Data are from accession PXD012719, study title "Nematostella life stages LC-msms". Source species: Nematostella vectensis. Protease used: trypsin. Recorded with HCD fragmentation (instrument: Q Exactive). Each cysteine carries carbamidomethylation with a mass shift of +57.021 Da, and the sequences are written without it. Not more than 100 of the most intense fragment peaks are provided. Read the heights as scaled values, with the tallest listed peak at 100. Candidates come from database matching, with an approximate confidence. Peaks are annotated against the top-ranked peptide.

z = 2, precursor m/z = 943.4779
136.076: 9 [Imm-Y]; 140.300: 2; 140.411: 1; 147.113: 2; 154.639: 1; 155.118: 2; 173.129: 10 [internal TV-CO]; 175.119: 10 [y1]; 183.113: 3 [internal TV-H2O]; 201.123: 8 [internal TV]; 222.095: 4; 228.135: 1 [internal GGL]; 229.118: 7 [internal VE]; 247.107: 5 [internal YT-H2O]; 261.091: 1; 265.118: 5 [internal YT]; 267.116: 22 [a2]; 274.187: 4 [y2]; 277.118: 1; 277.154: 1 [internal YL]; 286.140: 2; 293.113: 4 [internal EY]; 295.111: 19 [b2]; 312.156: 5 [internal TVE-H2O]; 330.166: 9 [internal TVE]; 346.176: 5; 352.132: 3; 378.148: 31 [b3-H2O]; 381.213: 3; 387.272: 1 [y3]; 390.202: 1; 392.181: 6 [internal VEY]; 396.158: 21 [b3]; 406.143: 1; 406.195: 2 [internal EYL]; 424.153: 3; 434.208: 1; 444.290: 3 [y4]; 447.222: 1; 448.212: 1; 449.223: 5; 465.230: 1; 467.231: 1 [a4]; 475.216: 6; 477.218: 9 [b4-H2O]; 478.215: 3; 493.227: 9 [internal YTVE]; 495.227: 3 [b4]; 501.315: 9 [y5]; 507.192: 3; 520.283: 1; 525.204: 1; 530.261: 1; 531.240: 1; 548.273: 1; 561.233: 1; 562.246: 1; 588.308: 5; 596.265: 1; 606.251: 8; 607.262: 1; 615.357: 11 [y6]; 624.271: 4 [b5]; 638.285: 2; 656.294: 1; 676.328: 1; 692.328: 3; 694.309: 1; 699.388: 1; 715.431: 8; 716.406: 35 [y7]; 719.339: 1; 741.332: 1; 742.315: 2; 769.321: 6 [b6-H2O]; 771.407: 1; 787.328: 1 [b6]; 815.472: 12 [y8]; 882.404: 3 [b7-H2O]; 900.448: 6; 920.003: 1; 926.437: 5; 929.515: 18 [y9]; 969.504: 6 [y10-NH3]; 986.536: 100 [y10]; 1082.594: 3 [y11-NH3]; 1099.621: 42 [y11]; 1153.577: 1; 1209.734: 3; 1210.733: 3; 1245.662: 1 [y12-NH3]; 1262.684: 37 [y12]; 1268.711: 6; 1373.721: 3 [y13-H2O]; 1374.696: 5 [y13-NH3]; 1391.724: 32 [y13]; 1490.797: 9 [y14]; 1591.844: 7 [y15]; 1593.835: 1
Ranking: {"MYTVEYLGNVTNGGLVR": "99%"}
Mods: none | Chemical formula: C83H132N22O26S | Precursor mass error: +0.5 ppm | Backbone bonds with an ion: 15 of 16 | Organism: Nematostella vectensis | Neutral mass: 1884.941 Da | Order not shown by the fragments: M1-Y2